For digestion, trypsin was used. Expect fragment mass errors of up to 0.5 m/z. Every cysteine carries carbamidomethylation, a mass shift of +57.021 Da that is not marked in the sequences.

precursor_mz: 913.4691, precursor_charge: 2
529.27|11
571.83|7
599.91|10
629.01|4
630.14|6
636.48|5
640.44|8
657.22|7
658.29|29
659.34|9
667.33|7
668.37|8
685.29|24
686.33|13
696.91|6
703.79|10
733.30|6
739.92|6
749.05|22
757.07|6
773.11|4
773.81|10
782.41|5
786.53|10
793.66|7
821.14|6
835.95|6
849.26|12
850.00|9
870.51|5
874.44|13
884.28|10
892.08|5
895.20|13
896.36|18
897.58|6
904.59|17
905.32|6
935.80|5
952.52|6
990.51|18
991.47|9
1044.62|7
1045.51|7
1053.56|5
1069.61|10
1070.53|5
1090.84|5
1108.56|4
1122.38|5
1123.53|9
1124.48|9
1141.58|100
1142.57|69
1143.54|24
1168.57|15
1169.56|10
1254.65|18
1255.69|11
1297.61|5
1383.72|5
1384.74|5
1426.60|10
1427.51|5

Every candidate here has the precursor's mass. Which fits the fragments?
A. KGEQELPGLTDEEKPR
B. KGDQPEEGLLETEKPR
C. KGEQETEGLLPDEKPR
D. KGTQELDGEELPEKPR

KGEQELPGLTDEEKPR (A).

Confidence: 0.99
Peak identities:
- 529.27: y4
- 658.29: y5
- 659.34: y5 13C
- 667.33: b6-H2O
- 668.37: b6-NH3
- 685.29: b6
- 686.33: b6 13C
- 782.41: b7
- 874.44: y7
- 904.59: p-H2O^2
- 952.52: b9
- 1044.62: y9
- 1053.56: b10
- 1123.53: y10-H2O
- 1141.58: y10
- 1142.57: y10 13C
- 1168.57: b11
- 1169.56: b11 13C
- 1254.65: y11
- 1255.69: y11 13C
- 1297.61: b12
- 1383.72: y12
- 1384.74: y12 13C
- 1426.60: b13
- 1427.51: b13 13C